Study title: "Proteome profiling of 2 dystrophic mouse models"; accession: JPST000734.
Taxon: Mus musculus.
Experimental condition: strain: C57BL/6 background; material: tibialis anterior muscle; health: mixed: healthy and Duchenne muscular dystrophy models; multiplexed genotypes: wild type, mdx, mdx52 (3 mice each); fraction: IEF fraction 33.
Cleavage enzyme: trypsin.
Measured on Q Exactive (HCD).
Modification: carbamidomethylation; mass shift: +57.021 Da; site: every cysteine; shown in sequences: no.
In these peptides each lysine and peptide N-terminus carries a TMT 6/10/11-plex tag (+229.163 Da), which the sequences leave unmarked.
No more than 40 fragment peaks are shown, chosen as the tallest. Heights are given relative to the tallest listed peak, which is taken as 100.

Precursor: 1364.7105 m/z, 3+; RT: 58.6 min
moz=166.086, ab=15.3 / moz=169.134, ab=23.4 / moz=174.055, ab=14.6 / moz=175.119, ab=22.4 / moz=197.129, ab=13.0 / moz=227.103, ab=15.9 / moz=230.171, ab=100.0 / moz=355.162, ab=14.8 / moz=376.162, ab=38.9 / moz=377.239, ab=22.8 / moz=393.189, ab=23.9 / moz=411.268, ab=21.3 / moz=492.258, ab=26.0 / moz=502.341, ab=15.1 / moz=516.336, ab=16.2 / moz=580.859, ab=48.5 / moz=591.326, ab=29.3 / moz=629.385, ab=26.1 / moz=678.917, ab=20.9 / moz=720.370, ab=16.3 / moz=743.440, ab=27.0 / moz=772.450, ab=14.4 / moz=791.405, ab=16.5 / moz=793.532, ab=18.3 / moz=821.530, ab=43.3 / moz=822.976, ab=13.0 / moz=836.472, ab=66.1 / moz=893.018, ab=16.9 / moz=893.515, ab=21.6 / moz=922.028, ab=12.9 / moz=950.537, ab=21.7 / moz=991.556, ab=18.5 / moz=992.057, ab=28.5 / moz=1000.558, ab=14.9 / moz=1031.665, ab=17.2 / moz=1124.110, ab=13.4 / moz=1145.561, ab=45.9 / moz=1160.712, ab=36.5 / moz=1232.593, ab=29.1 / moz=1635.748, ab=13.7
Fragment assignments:
169.134 → internal PV-CO
175.119 → y1
197.129 → internal PV
227.103 → internal EP
230.171 → whole tag
355.162 → internal PEQ
376.162 → y2-NH3
377.239 → b1
393.189 → y2
411.268 → b3(2+)
492.258 → y3
516.336 → b5(2+)
580.859 → b6(2+)
591.326 → y4
629.385 → b7(2+)
678.917 → b8(2+)
720.370 → y5
743.440 → b9(2+)
791.405 → y6
793.532 → a3
821.530 → b3
836.472 → b11(2+)
893.018 → b12(2+)
893.515 → b12(2+) iso1
991.556 → b15-H2O(2+)
992.057 → b15-H2O(2+) iso1
1000.558 → b15(2+)
1031.665 → b5
1145.561 → y9
1160.712 → b6
1232.593 → y10
Call: FSKPLEPVEGELGGTVM[Oxidation]LVCELSPEQAEVVW[Dioxidation]R
ID confidence: strong
Competing matches: none found
Modifications: oxidation on M17 and dioxidation on W31; Monoisotopic mass: 4091.1001 Da; Precursor error: +2.3 ppm; Explained intensity: 87%; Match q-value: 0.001; From protein: Obscurin (Obscn, A2AAJ9); Residues: 2244-2275; Stretches of unproven order: S2-K3, P4-L5, G10-E11, G13-T15, V16-L22, P24-Q26